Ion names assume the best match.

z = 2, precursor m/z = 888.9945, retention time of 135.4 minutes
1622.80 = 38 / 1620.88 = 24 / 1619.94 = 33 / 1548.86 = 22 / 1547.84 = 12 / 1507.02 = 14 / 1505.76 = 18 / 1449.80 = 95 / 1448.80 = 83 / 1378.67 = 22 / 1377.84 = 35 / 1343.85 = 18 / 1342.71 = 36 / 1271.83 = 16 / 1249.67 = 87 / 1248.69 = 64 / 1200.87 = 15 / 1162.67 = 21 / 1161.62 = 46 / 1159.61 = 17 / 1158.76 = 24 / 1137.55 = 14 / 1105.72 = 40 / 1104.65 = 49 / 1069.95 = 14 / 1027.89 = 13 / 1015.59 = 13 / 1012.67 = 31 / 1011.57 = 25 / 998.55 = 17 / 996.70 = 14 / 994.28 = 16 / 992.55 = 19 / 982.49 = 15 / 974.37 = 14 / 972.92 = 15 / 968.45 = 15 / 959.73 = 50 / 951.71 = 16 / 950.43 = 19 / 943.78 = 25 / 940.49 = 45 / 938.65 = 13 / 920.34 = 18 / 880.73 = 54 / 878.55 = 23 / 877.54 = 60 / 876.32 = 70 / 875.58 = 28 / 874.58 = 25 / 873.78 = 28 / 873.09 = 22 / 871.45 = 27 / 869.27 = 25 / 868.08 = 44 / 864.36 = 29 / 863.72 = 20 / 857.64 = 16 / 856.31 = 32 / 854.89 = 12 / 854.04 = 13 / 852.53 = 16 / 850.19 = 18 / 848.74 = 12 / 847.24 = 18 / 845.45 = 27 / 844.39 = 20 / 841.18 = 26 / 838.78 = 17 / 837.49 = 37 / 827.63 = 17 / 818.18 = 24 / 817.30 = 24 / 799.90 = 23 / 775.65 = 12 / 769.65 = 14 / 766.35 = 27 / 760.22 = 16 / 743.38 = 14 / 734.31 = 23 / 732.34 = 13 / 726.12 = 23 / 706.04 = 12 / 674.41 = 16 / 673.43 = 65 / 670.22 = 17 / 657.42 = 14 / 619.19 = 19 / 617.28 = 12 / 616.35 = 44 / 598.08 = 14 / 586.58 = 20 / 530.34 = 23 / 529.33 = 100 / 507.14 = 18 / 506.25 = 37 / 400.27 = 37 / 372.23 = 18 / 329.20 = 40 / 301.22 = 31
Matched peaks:
- a1, 301.22
- b1, 329.20
- a2, 372.23
- b2, 400.27
- y4, 506.25
- b3, 529.33
- b3 iso1, 530.34
- b4, 616.35
- b4 iso1, 617.28
- b5, 673.43
- b5 iso1, 674.41
- y6, 766.35
- y7, 837.49
- b8, 940.49
- y8, 950.43
- b9, 1011.57
- y10, 1104.65
- y10 iso1, 1105.72
- b10, 1158.76
- b10 iso1, 1159.61
- y11, 1161.62
- y11 iso1, 1162.67
- y12, 1248.69
- b11, 1271.83
- b12, 1342.71
- b12 iso1, 1343.85
- y13, 1377.84
- y13 iso1, 1378.67
- y14, 1448.80
- b13, 1505.76
Match: [+229.1629]-VAESGPGLAFIAYPR (99%)
PTMs: a TMT 6/10/11-plex tag on the N-terminus
Chemical formula: C80[13C]4H130N19[15N]O22
Calculated monoisotopic mass: 1775.9773 Da
Precursor mass error: -1.6 ppm
Bond coverage: 12 of 14
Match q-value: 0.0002

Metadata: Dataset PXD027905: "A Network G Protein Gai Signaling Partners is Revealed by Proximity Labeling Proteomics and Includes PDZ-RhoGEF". Source species: Homo sapiens. Peptides were produced with trypsin as the protease. Instrument: Orbitrap Fusion, CID. Fragment masses are of low resolution, good to about 0.5 m/z.